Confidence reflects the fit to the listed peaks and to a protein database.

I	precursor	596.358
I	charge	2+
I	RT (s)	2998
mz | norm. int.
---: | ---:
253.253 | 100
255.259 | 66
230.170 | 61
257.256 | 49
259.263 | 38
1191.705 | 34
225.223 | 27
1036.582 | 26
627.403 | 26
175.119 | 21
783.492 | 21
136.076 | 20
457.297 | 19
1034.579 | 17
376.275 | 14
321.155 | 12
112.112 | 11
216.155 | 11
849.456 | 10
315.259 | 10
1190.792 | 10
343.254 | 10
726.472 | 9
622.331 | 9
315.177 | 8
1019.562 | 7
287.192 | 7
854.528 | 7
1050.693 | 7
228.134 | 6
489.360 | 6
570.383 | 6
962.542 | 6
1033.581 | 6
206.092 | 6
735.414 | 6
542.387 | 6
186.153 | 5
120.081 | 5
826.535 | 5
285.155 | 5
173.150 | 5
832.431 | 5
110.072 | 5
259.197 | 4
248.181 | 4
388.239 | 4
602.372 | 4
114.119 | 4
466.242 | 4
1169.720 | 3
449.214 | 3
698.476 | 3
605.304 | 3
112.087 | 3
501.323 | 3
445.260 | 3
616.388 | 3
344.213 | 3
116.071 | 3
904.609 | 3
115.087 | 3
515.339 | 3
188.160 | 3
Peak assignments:
| m/z | ion |
|---|---|
| 175.119 | y(1) |
| 466.242 | y(4) |
| 622.331 | y(6) |
| 735.414 | y(7) |
| 849.456 | y(8) |
| 343.254 | b(1) |
| 457.297 | b(2) |
| 570.383 | b(3) |
| 627.403 | b(4) |
| 726.472 | b(5) |
| 783.492 | b(6) |
| 854.528 | b(7) |
| 321.155 | y(2)-NH3 |
| 449.214 | y(4)-NH3 |
| 605.304 | y(6)-NH3 |
| 832.431 | y(8)-NH3 |
| 315.259 | a(1) |
| 542.387 | a(3) |
| 698.476 | a(5) |
| 826.535 | a(7) |
| 1191.705 | p |
| 228.134 | internal VGA |
| 285.155 | internal NLG |
| 112.087 | imm(R-NH3) |
| 136.076 | imm(Y) |
| 230.170 | intact tag |
Proposed peptide: [TMT6plex]-LNLGVGAYR
Posterior probability: 0.99
PTMs: a TMT 6/10/11-plex tag on the N-terminus
Formula: C51[13C]4H91N14[15N]O14
Matched intensity: 40%
Neutral mass: 1190.701 Da

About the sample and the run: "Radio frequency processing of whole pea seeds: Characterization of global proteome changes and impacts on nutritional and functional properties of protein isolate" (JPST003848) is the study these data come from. Taxonomy: Lathyrus oleraceus subsp. oleraceus. The sample: material: seed protein isolate. Cleavage enzyme: trypsin. MS/MS acquired on Q Exactive.